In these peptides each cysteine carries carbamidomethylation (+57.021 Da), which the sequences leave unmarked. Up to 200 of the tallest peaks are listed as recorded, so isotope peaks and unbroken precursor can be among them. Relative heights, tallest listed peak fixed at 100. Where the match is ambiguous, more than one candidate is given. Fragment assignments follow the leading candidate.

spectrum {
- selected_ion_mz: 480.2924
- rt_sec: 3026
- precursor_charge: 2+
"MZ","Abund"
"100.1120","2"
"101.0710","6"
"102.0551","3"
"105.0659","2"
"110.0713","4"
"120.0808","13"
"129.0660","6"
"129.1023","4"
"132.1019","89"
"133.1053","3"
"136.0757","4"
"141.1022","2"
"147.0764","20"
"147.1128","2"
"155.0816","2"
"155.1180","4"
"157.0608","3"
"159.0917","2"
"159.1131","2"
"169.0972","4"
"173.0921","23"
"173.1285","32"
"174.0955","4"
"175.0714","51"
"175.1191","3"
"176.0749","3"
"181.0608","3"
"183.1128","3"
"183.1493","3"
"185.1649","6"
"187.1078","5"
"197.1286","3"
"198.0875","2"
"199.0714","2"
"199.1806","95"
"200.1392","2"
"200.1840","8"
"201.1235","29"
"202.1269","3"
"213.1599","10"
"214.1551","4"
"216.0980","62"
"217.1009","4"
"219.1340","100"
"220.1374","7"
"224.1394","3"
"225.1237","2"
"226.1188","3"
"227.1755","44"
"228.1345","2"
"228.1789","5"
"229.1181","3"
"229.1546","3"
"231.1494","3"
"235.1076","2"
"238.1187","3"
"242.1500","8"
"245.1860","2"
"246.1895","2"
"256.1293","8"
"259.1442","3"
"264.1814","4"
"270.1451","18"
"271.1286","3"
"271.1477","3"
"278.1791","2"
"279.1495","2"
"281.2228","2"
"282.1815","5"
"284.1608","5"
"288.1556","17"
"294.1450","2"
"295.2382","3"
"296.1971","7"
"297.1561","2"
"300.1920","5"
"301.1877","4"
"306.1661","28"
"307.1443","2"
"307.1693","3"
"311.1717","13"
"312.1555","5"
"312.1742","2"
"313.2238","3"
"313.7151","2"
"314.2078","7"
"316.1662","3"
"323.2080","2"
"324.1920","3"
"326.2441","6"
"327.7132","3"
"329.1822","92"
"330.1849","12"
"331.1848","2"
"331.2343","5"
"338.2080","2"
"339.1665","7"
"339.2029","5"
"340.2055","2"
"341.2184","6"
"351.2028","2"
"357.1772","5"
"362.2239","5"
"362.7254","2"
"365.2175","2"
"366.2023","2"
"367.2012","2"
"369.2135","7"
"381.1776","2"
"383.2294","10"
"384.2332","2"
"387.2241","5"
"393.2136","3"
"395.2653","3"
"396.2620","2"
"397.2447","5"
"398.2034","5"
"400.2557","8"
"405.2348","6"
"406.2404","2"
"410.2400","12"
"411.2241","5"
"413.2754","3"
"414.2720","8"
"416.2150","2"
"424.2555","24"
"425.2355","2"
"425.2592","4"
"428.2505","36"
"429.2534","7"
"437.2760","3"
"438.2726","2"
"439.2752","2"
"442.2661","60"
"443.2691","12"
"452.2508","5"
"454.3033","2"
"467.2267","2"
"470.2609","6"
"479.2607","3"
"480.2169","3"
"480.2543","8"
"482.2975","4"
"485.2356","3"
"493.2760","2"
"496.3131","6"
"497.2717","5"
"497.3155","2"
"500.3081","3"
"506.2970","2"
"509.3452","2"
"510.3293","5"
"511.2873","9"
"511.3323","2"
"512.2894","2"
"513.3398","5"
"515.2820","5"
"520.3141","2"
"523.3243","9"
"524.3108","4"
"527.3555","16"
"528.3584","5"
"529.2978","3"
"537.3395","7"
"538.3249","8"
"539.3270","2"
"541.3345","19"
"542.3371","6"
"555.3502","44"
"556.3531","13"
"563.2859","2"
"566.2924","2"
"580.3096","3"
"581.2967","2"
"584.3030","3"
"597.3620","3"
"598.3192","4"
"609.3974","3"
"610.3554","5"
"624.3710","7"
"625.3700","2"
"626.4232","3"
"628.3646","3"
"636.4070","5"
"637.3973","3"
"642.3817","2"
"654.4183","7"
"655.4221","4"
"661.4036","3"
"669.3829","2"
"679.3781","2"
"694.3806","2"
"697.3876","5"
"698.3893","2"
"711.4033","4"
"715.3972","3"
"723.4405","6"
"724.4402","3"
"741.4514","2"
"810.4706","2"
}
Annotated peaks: 132.1019 -> y1+ +I, 219.1340 -> y2+ +S, 306.1661 -> y3+ +S, 405.2348 -> y4+ +V, 227.1755 -> b2+ +LI, 314.2078 -> b3+ +S, 442.2661 -> b4+ +Q, 555.3502 -> b5+ +I, 654.4183 -> b6+ +V, 741.4514 -> b7+ +S, 201.1235 -> y2-H2O+, 288.1556 -> y3-H2O+, 387.2241 -> y4-H2O+, 500.3081 -> y5-H2O+, 628.3646 -> y6-H2O+, 715.3972 -> y7-H2O+, 296.1971 -> b3-H2O+, 424.2555 -> b4-H2O+, 425.2355 -> b4-NH3+, 537.3395 -> b5-H2O+, 538.3249 -> b5-NH3+, 636.4070 -> b6-H2O+, 637.3973 -> b6-NH3+, 723.4405 -> b7-H2O+, 810.4706 -> b8-H2O+, 199.1806 -> a2+, 414.2720 -> a4+, 527.3555 -> a5+, 626.4232 -> a6+, 147.0764 -> int(SS-CO), 157.0608 -> int(SS-H2O), 159.1131 -> int(VS-CO), 169.0972 -> int(VS-H2O), 175.0714 -> int(SS), 185.1649 -> int(IV-CO), 187.1078 -> int(VS), 198.0875 -> int(SQ-H2O), 213.1599 -> int(IV), 214.1551 -> int(QI-CO), 216.0980 -> int(SQ), 242.1500 -> int(QI), 282.1815 -> int(IVS-H2O), 300.1920 -> int(IVS), 311.1717 -> int(ISQ-H2O), 329.1822 -> int(ISQ), 341.2184 -> int(QIV), 428.2505 -> int(SQIV), 101.0710 -> imm. Q, 133.1053 -> y1+ M+1, 176.0749 -> int(SS) M+1, 200.1840 -> a2+ M+1, 202.1269 -> y2-H2O+ M+1, 217.1009 -> int(SQ) M+1, 220.1374 -> y2+ M+1, 228.1789 -> b2+ M+1, 307.1693 -> y3+ M+1, 312.1742 -> int(ISQ-H2O) M+1, 330.1849 -> int(ISQ) M+1, 331.1848 -> int(ISQ) M+2, 406.2404 -> y4+ M+1, 425.2592 -> b4-H2O+ M+1, 429.2534 -> int(SQIV) M+1, 443.2691 -> b4+ M+1, 528.3584 -> a5+ M+1, 539.3270 -> b5-NH3+ M+1, 556.3531 -> b5+ M+1, 655.4221 -> b6+ M+1, 724.4402 -> b7-H2O+ M+1
Sequence: LISQIVSSI
ID confidence: very strong
Modifications: none; Molecular formula: C43H78N10O14; Error: +0.4 ppm; Cleavages seen: 7 of 8; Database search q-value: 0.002; Observed mass: 958.570 Da

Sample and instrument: Taxonomy: Homo sapiens. Proteins were cut into peptides with trypsin. The instrument in this experiment was Orbitrap Fusion Lumos; ions were fragmented by HCD.